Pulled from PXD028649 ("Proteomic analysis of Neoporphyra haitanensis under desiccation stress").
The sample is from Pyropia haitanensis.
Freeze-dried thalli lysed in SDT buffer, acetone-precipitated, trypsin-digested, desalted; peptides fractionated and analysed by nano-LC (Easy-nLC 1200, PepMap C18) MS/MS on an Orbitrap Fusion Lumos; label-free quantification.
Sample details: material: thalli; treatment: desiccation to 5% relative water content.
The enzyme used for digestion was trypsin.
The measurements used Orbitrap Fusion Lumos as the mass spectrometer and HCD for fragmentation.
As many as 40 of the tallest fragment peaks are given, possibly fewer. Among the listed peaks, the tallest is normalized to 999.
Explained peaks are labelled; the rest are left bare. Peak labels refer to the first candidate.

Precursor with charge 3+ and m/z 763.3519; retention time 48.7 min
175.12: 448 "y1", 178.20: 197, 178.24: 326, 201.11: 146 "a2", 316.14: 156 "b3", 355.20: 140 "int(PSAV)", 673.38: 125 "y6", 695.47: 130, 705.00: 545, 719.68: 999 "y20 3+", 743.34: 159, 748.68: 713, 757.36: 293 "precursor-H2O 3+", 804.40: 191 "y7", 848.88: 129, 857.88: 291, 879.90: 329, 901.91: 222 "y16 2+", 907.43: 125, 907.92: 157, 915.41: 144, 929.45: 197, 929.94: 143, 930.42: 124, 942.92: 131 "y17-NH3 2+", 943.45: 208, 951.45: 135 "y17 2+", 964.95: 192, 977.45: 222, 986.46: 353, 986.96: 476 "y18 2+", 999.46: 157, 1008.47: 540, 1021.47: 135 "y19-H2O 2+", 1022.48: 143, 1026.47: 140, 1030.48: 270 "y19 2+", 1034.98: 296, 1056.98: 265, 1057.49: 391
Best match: MPSAVGYQPTLATEMGALQER + a calcium ion in place of two protons (+37.947 Da) (site open) (0.35)
Neutral mass: 2287.034 Da